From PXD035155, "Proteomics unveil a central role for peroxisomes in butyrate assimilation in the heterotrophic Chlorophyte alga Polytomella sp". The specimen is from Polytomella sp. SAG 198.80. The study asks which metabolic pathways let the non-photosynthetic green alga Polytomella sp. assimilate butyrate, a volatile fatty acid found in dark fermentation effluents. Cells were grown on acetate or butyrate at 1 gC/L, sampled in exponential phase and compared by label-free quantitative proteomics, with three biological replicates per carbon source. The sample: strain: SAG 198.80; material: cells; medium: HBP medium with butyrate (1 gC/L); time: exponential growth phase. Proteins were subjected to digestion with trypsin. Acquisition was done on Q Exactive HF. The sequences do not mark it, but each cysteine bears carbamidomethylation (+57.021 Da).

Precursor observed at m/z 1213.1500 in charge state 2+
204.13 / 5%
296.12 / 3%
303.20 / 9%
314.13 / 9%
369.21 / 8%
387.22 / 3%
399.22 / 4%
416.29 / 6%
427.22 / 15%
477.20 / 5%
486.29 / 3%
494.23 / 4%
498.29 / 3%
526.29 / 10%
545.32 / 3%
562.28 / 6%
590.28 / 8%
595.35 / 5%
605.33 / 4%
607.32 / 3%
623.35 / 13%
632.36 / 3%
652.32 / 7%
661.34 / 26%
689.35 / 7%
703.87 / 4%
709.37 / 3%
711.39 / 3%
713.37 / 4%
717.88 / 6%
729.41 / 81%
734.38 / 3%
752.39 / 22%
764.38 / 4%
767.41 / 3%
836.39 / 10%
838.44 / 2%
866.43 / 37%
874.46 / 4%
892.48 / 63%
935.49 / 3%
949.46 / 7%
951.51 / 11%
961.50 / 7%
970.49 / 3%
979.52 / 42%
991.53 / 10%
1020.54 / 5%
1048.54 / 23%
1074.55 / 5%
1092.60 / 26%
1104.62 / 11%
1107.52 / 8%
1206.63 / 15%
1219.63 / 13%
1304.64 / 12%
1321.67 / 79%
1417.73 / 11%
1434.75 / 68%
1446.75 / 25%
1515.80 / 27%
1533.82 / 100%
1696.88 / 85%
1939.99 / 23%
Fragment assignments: b14 (1533.82); b15 (1696.88); y7 (729.41); b12 (1321.67); b13 (1434.75); y8 (892.48); b9 (979.52); b8 (866.43); b14-H2O (1515.80); b12^2 (661.34); b10 (1092.60); y17 (1939.99); b7 (752.39); b11 (1206.63); int PSEI (427.22); b6 (623.35); b12-NH3 (1304.64); y10 (1104.62); b13-NH3 (1417.73); y9 (991.53); int PSEIV (526.29); int PSE (314.13); y3 (303.20); b4-H2O (369.21); b9-H2O (961.50); y4 (416.29); b13^2 (717.88); y2 (204.13); int YPSE (477.20); a6 (595.35); int EIVG (399.22); int HENI (494.23); b6-H2O (605.33); y8-H2O (874.46); b4 (387.22); int PSE-H2O (296.12); b13-NH3^2 (709.37); b5 (486.29); y6 (632.36); y5 (545.32); y7-H2O (711.39); b14^2 (767.41); b7-H2O (734.38); a8 (838.44)
Proposed peptide: TLTAVHENILNDLVYPSEIVGK, 0.99
Modifications: none; Mass error: -1.9 ppm; Explained intensity: 85%; Order not fixed by the main ion series: T1-A4, G21-K22